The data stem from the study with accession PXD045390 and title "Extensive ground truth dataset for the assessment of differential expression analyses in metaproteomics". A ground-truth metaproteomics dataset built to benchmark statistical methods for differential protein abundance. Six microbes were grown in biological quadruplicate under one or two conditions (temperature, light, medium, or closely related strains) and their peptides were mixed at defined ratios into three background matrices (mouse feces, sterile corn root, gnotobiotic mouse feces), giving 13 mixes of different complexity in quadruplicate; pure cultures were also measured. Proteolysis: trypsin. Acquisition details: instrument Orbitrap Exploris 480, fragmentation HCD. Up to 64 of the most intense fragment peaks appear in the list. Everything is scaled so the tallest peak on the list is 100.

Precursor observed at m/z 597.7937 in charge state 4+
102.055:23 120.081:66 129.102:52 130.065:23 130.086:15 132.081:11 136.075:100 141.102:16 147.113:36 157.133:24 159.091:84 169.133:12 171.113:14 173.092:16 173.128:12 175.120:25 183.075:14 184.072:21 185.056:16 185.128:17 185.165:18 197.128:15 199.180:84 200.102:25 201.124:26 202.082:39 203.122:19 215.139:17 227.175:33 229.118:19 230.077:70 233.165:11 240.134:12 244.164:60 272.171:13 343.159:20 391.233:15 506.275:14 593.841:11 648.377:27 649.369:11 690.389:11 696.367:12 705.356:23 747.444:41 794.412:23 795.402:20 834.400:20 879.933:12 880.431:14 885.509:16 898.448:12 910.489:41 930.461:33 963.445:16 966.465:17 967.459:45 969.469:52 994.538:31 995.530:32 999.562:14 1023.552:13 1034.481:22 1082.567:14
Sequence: NDLWTTDKDGFNAYVEKFPK, probability 99%
PTMs: none | Formula: C110H158N26O34 | Precursor error: +1.0 ppm | Explained intensity: 44% | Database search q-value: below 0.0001 | Stretches of unproven order: N1-D2, T6-A13, E16-K17
Assignments:
imm. E: 102.055
imm. F: 120.081
y1-H2O: 129.102
y1-NH3: 130.086
imm. Y: 136.075
y1: 147.113
imm. W: 159.091
a2: 202.082
b2: 230.077
y2: 244.164
b3: 343.159
y3: 391.233
y5: 648.377
y6: 747.444
y15 2+: 879.933
y15 2+ 13C: 880.431
y7: 910.489
y16 2+: 930.461
Apparently also in the isolation window: NSNVMTIAEESTSWPK, charge 3, m/z 598.61; its peaks: y6 705.356, y7 834.400, y8 963.445, y9 1034.481